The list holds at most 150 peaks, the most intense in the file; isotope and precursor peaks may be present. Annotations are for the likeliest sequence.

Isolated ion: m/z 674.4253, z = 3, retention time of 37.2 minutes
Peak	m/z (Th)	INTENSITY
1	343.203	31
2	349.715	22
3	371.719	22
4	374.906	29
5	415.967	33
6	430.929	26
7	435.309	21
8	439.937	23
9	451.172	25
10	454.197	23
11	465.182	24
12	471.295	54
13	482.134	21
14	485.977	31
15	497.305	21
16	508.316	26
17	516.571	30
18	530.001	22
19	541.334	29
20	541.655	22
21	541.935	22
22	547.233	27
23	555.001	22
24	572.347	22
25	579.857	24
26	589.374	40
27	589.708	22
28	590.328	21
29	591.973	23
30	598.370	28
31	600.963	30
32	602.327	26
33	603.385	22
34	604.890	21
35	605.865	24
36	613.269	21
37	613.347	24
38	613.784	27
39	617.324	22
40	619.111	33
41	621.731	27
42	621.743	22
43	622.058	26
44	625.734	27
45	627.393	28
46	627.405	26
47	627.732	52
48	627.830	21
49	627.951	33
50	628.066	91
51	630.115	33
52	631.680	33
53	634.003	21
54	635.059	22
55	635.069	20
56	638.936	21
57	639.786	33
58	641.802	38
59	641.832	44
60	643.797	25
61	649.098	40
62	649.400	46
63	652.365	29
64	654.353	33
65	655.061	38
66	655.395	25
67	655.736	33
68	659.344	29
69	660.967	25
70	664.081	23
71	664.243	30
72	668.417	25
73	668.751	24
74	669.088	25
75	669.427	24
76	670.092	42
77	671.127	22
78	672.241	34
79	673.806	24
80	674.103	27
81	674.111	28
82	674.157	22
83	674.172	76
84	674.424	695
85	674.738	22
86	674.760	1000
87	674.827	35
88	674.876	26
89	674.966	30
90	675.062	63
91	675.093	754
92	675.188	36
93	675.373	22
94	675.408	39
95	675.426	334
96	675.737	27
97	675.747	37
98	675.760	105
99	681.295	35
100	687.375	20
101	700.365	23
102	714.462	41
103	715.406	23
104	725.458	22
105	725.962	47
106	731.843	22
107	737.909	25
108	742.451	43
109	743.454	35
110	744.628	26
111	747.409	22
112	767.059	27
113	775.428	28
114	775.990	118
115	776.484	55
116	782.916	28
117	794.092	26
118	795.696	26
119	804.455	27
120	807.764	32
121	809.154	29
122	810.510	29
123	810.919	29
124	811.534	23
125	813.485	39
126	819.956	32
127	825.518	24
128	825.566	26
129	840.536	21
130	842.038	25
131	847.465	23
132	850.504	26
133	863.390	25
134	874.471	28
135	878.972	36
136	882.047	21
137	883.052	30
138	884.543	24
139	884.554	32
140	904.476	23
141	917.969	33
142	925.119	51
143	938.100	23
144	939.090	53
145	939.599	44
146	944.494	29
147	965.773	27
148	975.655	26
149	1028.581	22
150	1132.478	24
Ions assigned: 604.890: y10++, 725.458: y13++, 775.990: y14++, 589.374: y16+++, 343.203: b4+, 471.295: b5+, 572.347: b6+, 742.451: b8+, 813.485: b9+, 938.100: b18++, 668.417: parent-H2O+++, 674.424: parent+++, 589.708: y16+++ isotope, 668.751: parent-H2O+++ isotope, 669.088: parent-H2O+++ 2nd isotope, 669.427: parent-H2O+++ 3rd isotope, 674.760: parent+++ isotope, 743.454: b8+ isotope
Top hit: AAISKTAVAPIERVKLLLQ, probability 90%
Modified residues: none
Formula: C92H165N25O25
Monoisotopic mass: 2020.2408 Da
Precursor mass error: +6.5 ppm
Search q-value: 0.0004
Species: Mus musculus

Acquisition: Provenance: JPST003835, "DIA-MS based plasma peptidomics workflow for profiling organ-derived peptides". Biological source: Mus musculus. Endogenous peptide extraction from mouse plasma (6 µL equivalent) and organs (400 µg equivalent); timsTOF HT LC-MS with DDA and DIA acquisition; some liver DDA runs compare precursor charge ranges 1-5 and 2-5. Experimental condition: material: liver; extract: endogenous peptide extract. There was no protease digestion in this experiment. Spectra from timsTOF HT.